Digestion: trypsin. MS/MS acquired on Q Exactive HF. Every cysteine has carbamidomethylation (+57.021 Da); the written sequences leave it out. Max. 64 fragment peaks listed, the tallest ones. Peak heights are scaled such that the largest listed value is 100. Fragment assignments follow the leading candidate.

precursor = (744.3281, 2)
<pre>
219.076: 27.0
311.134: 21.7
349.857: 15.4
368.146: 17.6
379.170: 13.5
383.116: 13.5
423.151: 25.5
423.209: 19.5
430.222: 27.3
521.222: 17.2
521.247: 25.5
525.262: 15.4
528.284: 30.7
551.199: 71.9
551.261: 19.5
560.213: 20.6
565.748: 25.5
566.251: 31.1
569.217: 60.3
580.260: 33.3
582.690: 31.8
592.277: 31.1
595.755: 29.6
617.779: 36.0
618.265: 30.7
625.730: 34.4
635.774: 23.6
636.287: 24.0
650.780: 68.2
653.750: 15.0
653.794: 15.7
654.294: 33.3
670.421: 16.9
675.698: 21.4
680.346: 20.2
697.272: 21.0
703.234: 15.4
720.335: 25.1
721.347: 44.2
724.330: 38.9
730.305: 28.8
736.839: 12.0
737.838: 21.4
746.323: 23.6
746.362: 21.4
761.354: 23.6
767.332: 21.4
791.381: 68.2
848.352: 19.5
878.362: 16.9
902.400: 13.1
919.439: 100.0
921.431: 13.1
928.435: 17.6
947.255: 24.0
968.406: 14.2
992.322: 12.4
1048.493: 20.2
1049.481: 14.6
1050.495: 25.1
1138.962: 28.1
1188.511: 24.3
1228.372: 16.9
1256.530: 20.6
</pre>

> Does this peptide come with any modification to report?
Reportable modification: yes; cyclisation to pyroglutamate on the N-terminus and oxidation on M10.

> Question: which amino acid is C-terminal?
Arginine, symbol R.

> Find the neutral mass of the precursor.
From (m/z − 1.00728) × 2 we get 1486.642 Da.

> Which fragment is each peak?
  919.439 y8
  551.199 b5-H2O
  791.381 y7
  569.217 b5
  580.260 y10-H2O++
  592.277 y5
  528.284 y5-CH4SO
  423.151 b4-NH3
  521.247 y4
  720.335 y6
  311.134 b3
  697.272 b6
  1048.493 y9
  878.362 b8-H2O
  902.400 y8-NH3

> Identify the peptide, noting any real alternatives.
[-17.0265]-QAQEEQAQAM[+15.9949]QAR - 0.99